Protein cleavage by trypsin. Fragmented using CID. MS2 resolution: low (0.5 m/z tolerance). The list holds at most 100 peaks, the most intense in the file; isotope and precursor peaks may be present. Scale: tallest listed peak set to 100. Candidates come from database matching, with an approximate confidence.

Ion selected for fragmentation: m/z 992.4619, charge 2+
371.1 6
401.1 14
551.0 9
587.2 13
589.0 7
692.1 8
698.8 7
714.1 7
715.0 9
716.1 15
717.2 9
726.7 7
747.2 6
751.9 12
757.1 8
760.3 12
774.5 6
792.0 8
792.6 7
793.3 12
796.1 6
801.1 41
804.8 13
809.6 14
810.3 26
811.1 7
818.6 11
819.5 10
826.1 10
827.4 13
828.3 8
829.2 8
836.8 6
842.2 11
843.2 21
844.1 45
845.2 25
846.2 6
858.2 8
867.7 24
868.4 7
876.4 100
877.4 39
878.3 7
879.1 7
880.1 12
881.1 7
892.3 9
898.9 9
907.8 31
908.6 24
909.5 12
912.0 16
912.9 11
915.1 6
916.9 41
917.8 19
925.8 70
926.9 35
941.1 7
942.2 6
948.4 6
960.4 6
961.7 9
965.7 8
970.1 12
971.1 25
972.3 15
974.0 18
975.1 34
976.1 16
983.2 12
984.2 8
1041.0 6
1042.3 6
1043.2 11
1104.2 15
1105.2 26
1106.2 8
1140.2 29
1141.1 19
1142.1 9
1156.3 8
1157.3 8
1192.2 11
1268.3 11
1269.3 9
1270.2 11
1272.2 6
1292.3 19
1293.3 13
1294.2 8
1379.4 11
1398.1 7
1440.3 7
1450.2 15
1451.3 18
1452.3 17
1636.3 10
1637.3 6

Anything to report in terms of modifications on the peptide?
No, nothing to report.

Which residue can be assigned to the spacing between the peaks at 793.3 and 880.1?
Gap 86.8: serine (S), residue mass 87.0.

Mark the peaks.
692.1  y7
793.3  y8 +T
880.1  y9 +S
1043.2  y10 +Y
1140.2  y11 +P
371.1  b3 +WLA
587.2  b5 +TD
715.0  b6 +K
844.1  b7 +E
941.1  b8 +P
1104.2  b9 +Y
1292.3  b11 +ST
1379.4  b12 +S
876.4  b16^2
925.8  b17^2 +V
826.1  b7-H2O
983.2  precursor-H2O^2
845.2  b7 M+1
881.1  y9 M+1
1141.1  y11 M+1
1293.3  b11 M+1

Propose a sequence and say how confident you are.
{"WLATDKEPYSTSASVDVD": "99%"}

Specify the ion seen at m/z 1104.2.
The peak at m/z 1104.2 is assigned to b9, which represents the first 9 residues (WLATDKEPY), charge 1+.